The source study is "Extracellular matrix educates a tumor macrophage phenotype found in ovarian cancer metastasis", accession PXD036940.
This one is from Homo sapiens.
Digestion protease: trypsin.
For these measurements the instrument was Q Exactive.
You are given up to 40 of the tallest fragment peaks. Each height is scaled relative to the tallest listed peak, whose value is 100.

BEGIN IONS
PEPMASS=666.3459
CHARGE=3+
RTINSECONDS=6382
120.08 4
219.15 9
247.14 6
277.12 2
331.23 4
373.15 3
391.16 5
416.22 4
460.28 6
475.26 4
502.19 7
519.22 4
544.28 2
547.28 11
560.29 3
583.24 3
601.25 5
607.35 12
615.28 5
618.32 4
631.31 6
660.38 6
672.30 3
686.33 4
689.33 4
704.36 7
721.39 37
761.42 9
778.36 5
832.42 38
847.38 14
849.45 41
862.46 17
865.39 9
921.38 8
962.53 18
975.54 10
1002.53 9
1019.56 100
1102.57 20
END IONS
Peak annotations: y3 +IAK = 331.23, y4 +E = 460.28, y5 +F = 607.35, y6 +N = 721.39, y7 +Q = 849.45, y8 +L = 962.53, y9 +G = 1019.56, b2 +FV = 247.14, b4 +LD = 475.26, b7 +SSE = 778.36, b8 +S = 865.39, y6-NH3 = 704.36, y7-NH3 = 832.42, y7-H2O^2+ = 416.22, y9-NH3 = 1002.53, b5-H2O = 544.28, b6-H2O = 631.31, b8-H2O = 847.38, a2 = 219.15, FE internal = 277.12, NFE-H2O internal = 373.15, NFE internal = 391.16, QNFE internal = 519.22, immonium F = 120.08
Match: FVLDSSESIGLQNFEIAK (confident)
Mods: none; Calculated mass: 1996.0153 Da; Precursor mass error: +0.3 ppm; Explained intensity: 75%; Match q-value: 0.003; From protein: Collagen alpha-1(VI) chain (COL6A1, P12109); Termini: one end was not made by the enzyme; Order taken from the database: F1-V2, L3-D4, S5-E7, I16-K18